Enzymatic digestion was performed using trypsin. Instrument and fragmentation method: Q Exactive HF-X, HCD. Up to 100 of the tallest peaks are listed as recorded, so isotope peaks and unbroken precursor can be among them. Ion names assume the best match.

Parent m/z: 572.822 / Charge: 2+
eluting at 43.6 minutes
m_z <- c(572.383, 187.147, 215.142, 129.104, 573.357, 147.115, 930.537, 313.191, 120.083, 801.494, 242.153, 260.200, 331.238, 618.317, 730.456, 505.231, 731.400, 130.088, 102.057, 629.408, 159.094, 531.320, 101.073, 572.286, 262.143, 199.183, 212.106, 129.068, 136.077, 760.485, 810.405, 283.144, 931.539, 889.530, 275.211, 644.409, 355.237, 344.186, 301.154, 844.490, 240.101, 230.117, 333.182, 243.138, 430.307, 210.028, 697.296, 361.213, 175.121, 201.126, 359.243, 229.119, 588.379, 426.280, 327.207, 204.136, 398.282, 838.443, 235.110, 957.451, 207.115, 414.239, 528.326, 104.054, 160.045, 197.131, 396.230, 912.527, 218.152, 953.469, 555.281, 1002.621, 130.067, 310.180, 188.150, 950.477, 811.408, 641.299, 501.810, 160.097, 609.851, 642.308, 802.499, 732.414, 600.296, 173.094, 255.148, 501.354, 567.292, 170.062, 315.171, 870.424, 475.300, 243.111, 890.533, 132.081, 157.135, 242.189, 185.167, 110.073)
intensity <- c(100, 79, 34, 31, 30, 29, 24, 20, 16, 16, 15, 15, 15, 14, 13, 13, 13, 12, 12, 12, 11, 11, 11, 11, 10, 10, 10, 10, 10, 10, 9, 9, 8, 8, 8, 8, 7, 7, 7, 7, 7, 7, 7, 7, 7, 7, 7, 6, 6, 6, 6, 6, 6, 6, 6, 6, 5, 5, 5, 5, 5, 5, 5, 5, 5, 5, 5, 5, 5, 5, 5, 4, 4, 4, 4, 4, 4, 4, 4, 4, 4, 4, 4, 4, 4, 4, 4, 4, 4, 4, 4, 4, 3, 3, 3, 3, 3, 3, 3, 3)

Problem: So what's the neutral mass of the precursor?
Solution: Multiplying (m/z − 1.00728) by 2 gives a neutral mass of 1143.629 Da.

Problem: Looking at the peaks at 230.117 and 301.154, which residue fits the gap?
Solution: The distance between the peaks is 71.037, which fits the residue mass of alanine (A), 71.037.

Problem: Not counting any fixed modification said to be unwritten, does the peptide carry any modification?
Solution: Modified: yes (deamidation on N9).

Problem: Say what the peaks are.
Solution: 129.104 [y1-H2O], 147.115 [y1], 618.317 [y6], 505.231 [y5], 731.400 [y7], 130.088 [y1-NH3], 102.057 [imm E], 101.073 [a2], 212.106 [b3-H2O], 129.068 [b2], 283.144 [b4-H2O], 301.154 [b4], 844.490 [y8], 230.117 [b3], 333.182 [y3], 204.136 [y2], 414.239 [b5], 396.230 [b5-H2O], 315.171 [y3-H2O]

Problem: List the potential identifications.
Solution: GATALIIGN[Deamidated]EGK
Match confidence: 98%
Alternatives: none